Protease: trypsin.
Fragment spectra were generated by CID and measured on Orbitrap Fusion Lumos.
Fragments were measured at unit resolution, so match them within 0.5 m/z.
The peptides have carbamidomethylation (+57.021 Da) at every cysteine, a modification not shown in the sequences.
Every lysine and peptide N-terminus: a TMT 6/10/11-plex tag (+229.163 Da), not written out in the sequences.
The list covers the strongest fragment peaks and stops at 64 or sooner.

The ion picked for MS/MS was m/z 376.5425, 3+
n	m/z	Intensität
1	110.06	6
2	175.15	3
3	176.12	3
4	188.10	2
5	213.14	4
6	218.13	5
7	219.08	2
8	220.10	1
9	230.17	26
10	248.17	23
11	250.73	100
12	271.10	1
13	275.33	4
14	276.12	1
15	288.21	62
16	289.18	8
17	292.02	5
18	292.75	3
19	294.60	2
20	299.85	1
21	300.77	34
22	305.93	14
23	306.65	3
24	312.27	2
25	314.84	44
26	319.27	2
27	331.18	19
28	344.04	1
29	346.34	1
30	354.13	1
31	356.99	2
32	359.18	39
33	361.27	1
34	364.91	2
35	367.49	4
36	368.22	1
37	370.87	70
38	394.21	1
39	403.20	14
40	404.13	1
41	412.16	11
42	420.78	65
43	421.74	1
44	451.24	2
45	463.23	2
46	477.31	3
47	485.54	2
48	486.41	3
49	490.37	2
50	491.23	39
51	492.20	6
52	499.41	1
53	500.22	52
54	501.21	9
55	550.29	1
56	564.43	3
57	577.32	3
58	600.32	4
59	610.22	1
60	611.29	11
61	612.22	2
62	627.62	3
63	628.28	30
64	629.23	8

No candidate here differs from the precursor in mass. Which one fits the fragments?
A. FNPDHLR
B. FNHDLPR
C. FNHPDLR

The answer is C. Matches among the b and y ions: 8 for A, 8 for B and 11 for C.

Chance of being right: 0.98
Fragment ions: 110.06 (imm(H)) | 175.15 (y1) | 250.73 (y4²⁺) | 288.21 (y2) | 314.84 (b3²⁺) | 319.27 (y5²⁺) | 370.87 (prec-H2O³⁺) | 403.20 (y3) | 404.13 (y3 M+1) | 412.16 (b5-NH3²⁺ or b5-H2O²⁺) | 420.78 (b5²⁺) | 477.31 (b6²⁺) | 491.23 (b2) | 492.20 (b2 M+1) | 500.22 (y4) | 501.21 (y4 M+1) | 600.32 (a3) | 611.29 (b3-NH3) | 612.22 (b3-NH3 M+1) | 628.28 (b3) | 629.23 (b3 M+1)